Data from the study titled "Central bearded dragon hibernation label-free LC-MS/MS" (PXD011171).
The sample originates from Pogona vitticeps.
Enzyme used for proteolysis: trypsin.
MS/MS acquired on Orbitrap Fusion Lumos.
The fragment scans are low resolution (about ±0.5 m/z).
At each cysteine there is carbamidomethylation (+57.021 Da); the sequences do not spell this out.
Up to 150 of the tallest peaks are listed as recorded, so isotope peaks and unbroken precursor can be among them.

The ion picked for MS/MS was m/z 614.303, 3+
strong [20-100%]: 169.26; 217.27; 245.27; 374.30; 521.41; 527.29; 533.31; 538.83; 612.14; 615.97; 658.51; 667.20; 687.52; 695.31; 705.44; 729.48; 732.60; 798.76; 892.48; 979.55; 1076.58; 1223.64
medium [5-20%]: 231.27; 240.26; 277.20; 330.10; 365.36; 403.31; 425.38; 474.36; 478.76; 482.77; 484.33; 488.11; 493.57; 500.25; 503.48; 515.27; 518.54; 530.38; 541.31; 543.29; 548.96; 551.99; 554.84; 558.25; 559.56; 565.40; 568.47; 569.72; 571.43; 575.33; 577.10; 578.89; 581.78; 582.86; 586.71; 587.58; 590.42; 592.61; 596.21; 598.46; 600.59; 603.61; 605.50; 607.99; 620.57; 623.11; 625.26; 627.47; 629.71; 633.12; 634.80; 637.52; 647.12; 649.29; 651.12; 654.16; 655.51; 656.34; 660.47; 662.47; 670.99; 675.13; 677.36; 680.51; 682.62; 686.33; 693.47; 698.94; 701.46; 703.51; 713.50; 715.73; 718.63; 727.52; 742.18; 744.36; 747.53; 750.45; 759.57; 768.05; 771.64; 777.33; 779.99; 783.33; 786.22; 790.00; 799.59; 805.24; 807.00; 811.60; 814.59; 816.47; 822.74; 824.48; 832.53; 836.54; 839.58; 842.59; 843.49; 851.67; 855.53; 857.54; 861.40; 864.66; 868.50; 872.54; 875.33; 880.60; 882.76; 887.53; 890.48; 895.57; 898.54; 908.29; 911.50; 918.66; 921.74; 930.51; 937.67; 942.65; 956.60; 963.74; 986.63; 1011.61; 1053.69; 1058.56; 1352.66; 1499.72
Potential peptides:
#1 LMPFEFPSYASSHLSK	0.99
Modifications: none | Formula: C86H125N19O24S | Calculated monoisotopic mass: 1839.8866 Da | Taxon: Pogona vitticeps | Precursor neutral mass: 1839.887 Da | Residues the ladder does not order: H13-K16
Peak identities:
mz,ion
484.33,y4
571.43,y5
658.51,y6
729.48,y7
365.36,y7^2
892.48,y8
979.55,y9
1076.58,y10
538.83,y10^2
1223.64,y11
1352.66,y12
1499.72,y13
750.45,y13^2
798.76,y14^2
533.31,y14^3
864.66,y15^2
592.61,b10^2
217.27,a2